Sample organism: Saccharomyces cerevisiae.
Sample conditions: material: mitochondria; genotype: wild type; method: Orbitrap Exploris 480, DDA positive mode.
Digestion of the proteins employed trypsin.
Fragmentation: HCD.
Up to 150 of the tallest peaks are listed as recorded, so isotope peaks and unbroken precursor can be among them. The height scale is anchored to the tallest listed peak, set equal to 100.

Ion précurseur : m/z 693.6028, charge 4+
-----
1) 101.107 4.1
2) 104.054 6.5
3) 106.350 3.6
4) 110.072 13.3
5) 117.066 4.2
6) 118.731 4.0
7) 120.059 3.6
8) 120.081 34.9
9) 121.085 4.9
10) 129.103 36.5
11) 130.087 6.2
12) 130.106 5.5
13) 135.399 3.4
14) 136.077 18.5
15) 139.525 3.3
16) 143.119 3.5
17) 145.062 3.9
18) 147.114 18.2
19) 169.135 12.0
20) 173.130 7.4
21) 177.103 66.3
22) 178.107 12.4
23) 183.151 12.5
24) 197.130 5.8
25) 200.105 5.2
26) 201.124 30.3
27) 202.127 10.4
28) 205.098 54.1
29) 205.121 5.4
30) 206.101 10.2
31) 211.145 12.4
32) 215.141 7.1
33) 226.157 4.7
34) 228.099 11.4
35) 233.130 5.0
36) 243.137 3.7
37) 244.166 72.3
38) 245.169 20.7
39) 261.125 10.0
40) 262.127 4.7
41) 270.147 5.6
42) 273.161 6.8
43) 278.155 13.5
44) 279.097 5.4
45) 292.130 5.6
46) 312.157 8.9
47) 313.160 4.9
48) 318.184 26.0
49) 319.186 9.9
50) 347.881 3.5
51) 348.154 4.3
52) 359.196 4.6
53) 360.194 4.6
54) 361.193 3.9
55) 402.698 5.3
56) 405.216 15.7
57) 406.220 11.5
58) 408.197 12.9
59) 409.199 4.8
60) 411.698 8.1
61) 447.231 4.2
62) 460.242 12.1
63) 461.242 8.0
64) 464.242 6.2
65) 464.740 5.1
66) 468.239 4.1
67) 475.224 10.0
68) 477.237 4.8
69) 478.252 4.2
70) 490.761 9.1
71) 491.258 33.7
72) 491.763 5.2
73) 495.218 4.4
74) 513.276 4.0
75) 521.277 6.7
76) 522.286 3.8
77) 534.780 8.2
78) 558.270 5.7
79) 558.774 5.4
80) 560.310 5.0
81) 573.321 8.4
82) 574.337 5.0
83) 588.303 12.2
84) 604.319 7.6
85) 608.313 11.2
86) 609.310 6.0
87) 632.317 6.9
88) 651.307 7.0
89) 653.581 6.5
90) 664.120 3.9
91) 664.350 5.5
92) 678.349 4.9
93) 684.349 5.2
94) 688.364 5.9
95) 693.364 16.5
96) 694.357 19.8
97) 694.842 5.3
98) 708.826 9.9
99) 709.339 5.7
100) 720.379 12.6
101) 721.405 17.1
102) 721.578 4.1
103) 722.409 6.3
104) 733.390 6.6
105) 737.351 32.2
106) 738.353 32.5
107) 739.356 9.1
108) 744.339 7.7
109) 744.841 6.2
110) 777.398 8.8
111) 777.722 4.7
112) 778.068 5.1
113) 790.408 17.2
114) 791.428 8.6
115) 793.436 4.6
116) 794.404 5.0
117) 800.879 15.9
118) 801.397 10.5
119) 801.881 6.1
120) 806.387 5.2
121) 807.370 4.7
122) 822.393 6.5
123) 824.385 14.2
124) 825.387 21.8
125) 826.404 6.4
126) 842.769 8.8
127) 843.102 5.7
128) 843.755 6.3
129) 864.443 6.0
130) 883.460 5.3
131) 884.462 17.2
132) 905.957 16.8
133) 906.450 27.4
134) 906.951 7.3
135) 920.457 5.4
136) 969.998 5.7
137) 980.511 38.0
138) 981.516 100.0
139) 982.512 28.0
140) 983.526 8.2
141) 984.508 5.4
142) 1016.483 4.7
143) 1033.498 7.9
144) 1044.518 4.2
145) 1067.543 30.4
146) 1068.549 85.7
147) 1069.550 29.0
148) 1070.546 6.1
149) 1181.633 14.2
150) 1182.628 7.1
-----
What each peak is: 101.107 = immonium K, 104.054 = immonium M, 110.072 = immonium H, 117.066 = a2, 129.103 = y1-H2O, 130.087 = y1-NH3, 130.106 = y1-H2O isotope, 136.077 = immonium Y, 145.062 = b2, 147.114 = y1, 228.099 = b3-H2O, 261.125 = y2-NH3, 278.155 = y2, 360.194 = y3-NH3, 464.242 = y9(2+), 464.740 = y9(2+) isotope, 521.277 = b10-NH3(2+), 558.270 = y11(2+), 558.774 = y11(2+) isotope, 651.307 = y13(2+), 708.826 = y14(2+), 733.390 = y7, 744.339 = y15(2+), 744.841 = y15(2+) isotope, 777.398 = y22(3+), 790.408 = y8, 800.879 = y16(2+), 842.769 = y24(3+), 843.102 = y24(3+) isotope, 905.957 = y18(2+), 906.450 = y18(2+) isotope, 906.951 = y18(2+) 2nd isotope, 969.998 = y19(2+), 984.508 = y10
First choice: GSTPVDYLKPIIADADMGHGGPTTVMK
Confidence in the match: near certain
Alternatives: none
Modifications: none | Elemental formula: C121H195N31O39S2 | Calculated monoisotopic mass: 2770.3670 Da | Intensity explained: 19% | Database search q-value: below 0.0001 | Protein's organism: Saccharomyces cerevisiae | Neutral mass: 2770.382 Da